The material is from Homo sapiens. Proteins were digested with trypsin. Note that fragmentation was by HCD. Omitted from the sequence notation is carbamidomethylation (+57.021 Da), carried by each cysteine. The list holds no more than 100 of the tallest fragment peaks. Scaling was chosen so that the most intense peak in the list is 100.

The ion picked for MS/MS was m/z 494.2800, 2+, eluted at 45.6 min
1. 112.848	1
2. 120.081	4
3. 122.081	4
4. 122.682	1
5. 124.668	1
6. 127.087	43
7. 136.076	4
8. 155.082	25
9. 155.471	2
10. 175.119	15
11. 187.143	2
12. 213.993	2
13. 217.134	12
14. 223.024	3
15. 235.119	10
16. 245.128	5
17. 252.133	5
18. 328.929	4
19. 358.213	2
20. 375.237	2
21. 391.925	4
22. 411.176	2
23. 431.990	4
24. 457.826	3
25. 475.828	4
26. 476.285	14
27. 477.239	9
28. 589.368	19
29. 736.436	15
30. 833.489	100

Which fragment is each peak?
175.119,y1+
375.237,y3+
476.285,y4+
589.368,y5+
736.436,y6+
833.489,y7+
155.082,b2+
252.133,b3+
245.128,y2-NH3+
358.213,y3-NH3+
127.087,a2+
120.081,immonium F

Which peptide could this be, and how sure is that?
1. GPPFLTLSR: 0.90

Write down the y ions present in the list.
y1, y3, y4, y5, y6 and y7.